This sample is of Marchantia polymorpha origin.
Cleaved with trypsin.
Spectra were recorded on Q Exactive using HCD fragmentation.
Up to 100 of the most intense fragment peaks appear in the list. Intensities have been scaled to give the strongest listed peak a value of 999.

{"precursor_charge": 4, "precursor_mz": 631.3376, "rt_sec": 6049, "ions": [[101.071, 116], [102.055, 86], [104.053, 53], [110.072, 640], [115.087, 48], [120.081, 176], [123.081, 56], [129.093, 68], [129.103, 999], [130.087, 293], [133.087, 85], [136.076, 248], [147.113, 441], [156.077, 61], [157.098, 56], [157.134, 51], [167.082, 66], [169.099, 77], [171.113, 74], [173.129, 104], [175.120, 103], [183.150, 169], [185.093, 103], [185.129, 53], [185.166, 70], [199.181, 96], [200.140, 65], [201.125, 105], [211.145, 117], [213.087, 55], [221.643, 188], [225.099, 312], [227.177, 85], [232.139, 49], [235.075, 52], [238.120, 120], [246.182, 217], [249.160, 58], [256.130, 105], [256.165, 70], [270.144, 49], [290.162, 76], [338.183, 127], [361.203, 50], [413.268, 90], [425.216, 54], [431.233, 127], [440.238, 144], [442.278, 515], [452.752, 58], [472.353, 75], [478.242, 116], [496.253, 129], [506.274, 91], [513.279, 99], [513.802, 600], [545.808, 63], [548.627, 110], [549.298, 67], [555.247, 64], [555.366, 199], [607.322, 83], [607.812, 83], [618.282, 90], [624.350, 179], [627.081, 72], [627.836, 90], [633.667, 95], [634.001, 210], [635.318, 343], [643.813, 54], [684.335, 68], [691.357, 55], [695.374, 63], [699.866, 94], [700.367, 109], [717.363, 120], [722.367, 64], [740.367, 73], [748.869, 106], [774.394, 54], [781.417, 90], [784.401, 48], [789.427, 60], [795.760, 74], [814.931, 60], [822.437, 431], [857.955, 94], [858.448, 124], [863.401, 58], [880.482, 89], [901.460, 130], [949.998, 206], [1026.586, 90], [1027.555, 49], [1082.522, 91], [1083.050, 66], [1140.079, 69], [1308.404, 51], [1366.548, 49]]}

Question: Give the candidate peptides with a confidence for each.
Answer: HSISAKPSAPLYEDPERGDLLVK
Estimated confidence: 0.99

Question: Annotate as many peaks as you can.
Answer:
y(1)	147.113
y(2)	246.182
y(4)	472.353
y(9)	1026.586
y(9)++	513.802
y(12)++	717.363
y(14)++	822.437
y(14)+++	548.627
y(15)++	857.955
y(16)++	901.460
y(17)++	949.998
y(17)+++	633.667
y(22)+++	795.760
b(2)	225.099
b(3)	338.183
b(4)	425.216
b(5)	496.253
b(6)	624.350
b(7)++	361.203
b(9)++	440.238
b(13)++	691.357
b(14)++	748.869
b(19)+++	684.335
y(1)-H2O	129.103
y(1)-NH3	130.087
b(5)-H2O	478.242
b(6)-NH3	607.322
b(9)-H2O++	431.233
b(14)-NH3++	740.367
parent-NH3++++	627.081
int(PS-CO)	157.098
int(PS-H2O)	167.082
int(AP)	169.099
int(SI-CO)	173.129
int(PL-CO)	183.150
int(PS)	185.093
int(LL-CO)	199.181
int(AK)	200.140
int(SI)	201.125
int(PL)	211.145
int(DP)	213.087
int(LL)	227.177
int(PSA-H2O)	238.120
int(PSA)	256.130
int(PLYED)	618.282
imm. E	102.055
imm. H	110.072
imm. Y	136.076
y(17)+++ isotope	634.001

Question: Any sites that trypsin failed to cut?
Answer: 1, on the C-terminal side of R17.

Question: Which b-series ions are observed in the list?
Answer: b2, b3, b4, b5, b6, b7, b9, b13, b14 and b19.

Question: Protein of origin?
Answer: LysM domain-containing protein (AXG93_4448s1050, A0A176VD03), residues 335 to 357.

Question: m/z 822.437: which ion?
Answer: The ion observed at m/z 822.437 is y(14)++. It represents the last 14 residues (PLYEDPERGDLLVK), charge 2+.